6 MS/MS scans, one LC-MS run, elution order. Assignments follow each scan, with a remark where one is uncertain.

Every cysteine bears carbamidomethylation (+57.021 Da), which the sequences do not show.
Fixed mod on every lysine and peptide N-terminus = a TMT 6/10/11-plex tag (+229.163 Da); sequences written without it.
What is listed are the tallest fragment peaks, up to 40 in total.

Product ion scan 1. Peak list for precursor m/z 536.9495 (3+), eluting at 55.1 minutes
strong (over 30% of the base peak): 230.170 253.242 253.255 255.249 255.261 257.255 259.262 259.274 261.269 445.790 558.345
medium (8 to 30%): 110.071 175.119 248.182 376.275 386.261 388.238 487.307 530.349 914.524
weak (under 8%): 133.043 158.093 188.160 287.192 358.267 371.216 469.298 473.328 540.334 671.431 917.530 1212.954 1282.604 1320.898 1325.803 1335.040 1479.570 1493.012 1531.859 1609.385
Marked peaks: 175.12: y1 | 388.24: y3 | 287.19: b1 | 386.26: b2 | 487.31: b3 | 558.35: b4 | 671.43: b5 | 158.09: y1-NH3 | 371.22: y3-NH3 | 469.30: b3-H2O | 540.33: b4-H2O | 358.27: a2 | 530.35: a4 | 133.04: Imm-C(cam) | 230.17: intact tag
Suggested sequence: GVTAISCTSDGRR
Estimated probability: 0.99
Monoisotopic mass: 1607.8252 Da
Precursor neutral mass: 1607.827 Da

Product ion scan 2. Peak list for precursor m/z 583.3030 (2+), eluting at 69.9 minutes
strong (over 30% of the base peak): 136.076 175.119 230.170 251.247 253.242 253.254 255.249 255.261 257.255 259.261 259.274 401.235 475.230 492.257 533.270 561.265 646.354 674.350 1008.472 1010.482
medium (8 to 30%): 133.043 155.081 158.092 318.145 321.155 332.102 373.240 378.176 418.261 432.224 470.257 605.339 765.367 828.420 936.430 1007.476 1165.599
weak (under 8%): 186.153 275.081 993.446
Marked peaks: 175.12: y1 | 492.26: y4 | 605.34: y5 | 765.37: y6 | 401.24: b2 | 561.27: b3 | 674.35: b4 | 828.42: b6 | 158.09: y1-NH3 | 321.16: y2-NH3 | 378.18: y3-NH3 | 475.23: y4-NH3 | 373.24: a2 | 533.27: a3 | 646.35: a4 | 1165.60: p | 318.15: int PGY | 133.04: Imm-C(cam) | 136.08: Imm-Y | 230.17: intact tag
Suggested sequence: GNCLPGYR
Estimated probability: 0.99
Monoisotopic mass: 1164.5913 Da
Precursor neutral mass: 1164.591 Da

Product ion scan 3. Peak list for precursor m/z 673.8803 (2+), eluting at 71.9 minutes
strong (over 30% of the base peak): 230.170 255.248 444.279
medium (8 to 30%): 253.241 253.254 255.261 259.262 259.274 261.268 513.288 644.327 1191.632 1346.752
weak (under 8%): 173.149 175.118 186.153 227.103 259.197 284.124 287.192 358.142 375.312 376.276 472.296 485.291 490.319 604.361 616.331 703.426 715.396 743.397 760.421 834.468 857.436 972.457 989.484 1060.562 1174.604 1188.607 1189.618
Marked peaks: 376.28: y1 | 490.32: y2 | 604.36: y3 | 703.43: y4 | 834.47: y5 | 1060.56: y7 | 287.19: b1 | 513.29: b3 | 644.33: b4 | 743.40: b5 | 857.44: b6 | 259.20: a1 | 485.29: a3 | 616.33: a4 | 715.40: a5 | 1346.75: p | 230.17: intact tag
Suggested sequence: GPEMVNNK
Estimated probability: 0.90
Monoisotopic mass: 1345.7430 Da
Precursor neutral mass: 1345.746 Da

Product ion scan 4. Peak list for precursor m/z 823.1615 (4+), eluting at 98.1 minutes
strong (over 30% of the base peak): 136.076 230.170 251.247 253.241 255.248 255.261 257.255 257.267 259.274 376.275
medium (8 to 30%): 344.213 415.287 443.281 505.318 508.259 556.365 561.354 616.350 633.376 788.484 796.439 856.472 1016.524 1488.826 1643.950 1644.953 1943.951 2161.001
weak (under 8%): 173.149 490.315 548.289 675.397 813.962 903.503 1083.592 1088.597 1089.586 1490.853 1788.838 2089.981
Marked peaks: 376.28: y1 | 505.32: y2 | 633.38: y3 | 796.44: y4 | 1016.52: y6 | 508.26: b2 | 548.29: b5++ | 1943.95: b10 | 2161.00: b12 | 616.35: y3-NH3 | 136.08: Imm-Y | 230.17: intact tag
Suggested sequence: YDKDDSKCEDCGLGYYQEK
Estimated probability: 0.99
Monoisotopic mass: 3288.6090 Da
Precursor neutral mass: 3288.617 Da

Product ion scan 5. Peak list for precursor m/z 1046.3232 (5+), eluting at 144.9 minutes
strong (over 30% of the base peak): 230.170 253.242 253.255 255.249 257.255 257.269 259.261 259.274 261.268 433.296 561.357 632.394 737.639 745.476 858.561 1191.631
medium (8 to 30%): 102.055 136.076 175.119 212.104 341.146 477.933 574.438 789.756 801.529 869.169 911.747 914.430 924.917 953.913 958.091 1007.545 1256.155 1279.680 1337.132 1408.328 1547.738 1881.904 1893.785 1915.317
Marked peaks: 433.30: y2 | 561.36: y3 | 632.39: y4 | 745.48: y5 | 858.56: y6 | 1547.74: y37+++ | 801.53: b3 | 341.15: int PNE | 102.06: Imm-E | 136.08: Imm-Y | 230.17: intact tag
Suggested sequence: KVDVDQFDEDKYEEQDDENEQISGPNESDVNALLAQGK
Estimated probability: 0.60
Precursor neutral mass: 5226.580 Da

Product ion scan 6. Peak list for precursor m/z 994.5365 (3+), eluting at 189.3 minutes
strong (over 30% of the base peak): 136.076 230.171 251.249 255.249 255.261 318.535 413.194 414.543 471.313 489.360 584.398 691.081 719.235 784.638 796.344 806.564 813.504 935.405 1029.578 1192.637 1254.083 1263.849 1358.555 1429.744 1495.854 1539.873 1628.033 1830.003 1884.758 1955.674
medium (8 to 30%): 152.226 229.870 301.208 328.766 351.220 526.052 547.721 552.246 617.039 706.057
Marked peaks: 489.36: y2 | 301.21: b1 | 471.31: b3 | 584.40: b4 | 813.50: b6 | 1029.58: b8 | 1192.64: b9 | 136.08: Imm-Y | 230.17: intact tag
Suggested sequence: AGILTQTDYLNLVQCETLDDLK
Estimated probability: 0.90
Monoisotopic mass: 2980.5833 Da
Precursor neutral mass: 2980.588 Da

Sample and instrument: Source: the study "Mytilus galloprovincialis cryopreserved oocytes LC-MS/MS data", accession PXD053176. Sample source (organism): Mytilus galloprovincialis. The sample: material: oocytes; multiplexed conditions: seawater control, DMSO 1.5 M, ethylene glycol 1.5 M, each cryoprotectant with flash freezing or monitored slow freezing; fraction: 4. Proteolysis was carried out with trypsin. These spectra were measured on LTQ Orbitrap Elite.